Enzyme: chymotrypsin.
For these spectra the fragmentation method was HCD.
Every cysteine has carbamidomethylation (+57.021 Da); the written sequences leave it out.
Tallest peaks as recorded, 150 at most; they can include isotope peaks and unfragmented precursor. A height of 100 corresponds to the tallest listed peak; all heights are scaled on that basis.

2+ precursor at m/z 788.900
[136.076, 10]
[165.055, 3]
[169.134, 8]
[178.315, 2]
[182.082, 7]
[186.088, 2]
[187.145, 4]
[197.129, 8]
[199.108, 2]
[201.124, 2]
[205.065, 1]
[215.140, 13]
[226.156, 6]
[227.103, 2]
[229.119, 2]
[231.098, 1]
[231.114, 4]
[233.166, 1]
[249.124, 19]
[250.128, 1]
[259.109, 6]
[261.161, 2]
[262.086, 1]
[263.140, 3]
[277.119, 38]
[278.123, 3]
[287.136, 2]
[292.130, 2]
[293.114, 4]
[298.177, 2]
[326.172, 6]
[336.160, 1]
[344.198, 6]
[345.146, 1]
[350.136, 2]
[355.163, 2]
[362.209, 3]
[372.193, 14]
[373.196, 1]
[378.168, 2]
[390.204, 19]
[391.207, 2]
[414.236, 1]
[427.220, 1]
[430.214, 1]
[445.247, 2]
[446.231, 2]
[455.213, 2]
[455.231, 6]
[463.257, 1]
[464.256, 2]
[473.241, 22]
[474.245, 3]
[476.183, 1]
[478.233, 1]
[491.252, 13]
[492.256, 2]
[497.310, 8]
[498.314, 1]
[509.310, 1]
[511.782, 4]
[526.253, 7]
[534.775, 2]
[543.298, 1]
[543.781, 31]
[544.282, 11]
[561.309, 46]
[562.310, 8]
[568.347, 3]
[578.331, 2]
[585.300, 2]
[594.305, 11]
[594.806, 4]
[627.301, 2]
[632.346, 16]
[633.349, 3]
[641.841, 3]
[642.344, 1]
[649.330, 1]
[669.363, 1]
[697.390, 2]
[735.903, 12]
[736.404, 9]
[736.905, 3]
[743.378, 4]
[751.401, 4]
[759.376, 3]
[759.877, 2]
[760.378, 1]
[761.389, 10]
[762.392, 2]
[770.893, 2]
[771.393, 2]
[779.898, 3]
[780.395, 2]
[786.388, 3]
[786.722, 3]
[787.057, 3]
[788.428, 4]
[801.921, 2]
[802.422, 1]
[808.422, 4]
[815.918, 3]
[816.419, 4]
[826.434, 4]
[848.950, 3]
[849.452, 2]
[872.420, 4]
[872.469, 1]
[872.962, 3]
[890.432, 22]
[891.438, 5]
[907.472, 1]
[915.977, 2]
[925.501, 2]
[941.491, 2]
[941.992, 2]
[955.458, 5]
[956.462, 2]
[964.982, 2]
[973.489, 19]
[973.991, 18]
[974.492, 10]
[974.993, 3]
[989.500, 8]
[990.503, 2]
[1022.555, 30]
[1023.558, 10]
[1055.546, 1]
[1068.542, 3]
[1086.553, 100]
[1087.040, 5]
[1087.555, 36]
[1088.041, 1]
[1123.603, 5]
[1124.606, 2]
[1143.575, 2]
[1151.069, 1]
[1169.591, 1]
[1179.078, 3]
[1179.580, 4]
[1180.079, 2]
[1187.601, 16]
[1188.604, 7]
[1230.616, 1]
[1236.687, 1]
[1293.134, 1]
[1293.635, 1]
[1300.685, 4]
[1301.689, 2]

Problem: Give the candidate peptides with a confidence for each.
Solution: EFLTPVEEAPKGM[Oxidation]L, probability 99%

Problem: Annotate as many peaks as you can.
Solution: 1086.553: y10, 561.309: y5, 277.119: b2, 1087.555: y10 isotope, 543.781: y10++, 1022.555: y10-CH4SO, 473.241: b4-H2O, 890.432: y8, 390.204: b3, 249.124: a2, 1187.601: y11, 632.346: y6, 372.193: b3-H2O, 491.252: b4, 215.140: y2-CH4SO, 544.282: y10++ isotope, 594.305: y11++, 761.389: y7, 1023.558: y10-CH4SO isotope, 197.129: internal PV, 497.310: y5-CH4SO, 989.500: y9, 562.310: y5 isotope, 169.134: internal PV-CO, 1188.604: y11 isotope, 526.253: internal PVEEA, 226.156: internal PK, 259.109: b2-H2O, 326.172: internal PVE, 891.438: y8 isotope, 1123.603: y11-CH4SO, 594.806: y11++ isotope, 1300.685: y12, 743.378: y7-H2O, 826.434: y8-CH4SO, 511.782: y10-CH4SO++, 872.420: y8-H2O, 1068.542: y10-H2O, 474.245: b4-H2O isotope, 362.209: a3, 779.898: prec-H2O++, 568.347: y6-CH4SO, 278.123: b2 isotope, 633.349: y6 isotope, 641.841: y12-H2O++, 780.395: prec-H2O++ isotope, 762.392: y7 isotope, 201.124: internal VE-CO, 455.213: internal PVEE, 990.503: y9 isotope, 391.207: b3 isotope, 464.256: y4, 1124.606: y11-CH4SO isotope, 1301.689: y12 isotope, 261.161: internal FL, 585.300: y11-H2O++, 492.256: b4 isotope, 925.501: y9-CH4SO, 199.108: internal TP, 229.119: internal VE, 298.177: internal TPV, 697.390: y7-CH4SO, 534.775: y10-H2O++, 463.257: a4, 233.166: internal FL-CO, 1236.687: y12-CH4SO, 336.160: y3, 430.214: internal PKGM[Oxidation], 427.220: internal TPVE, 205.065: internal GM[Oxidation], 373.196: b3-H2O isotope, 642.344: y12-H2O++ isotope, 498.314: y5-CH4SO isotope, 669.363: b6-H2O, 1169.591: y11-H2O, 250.128: a2 isotope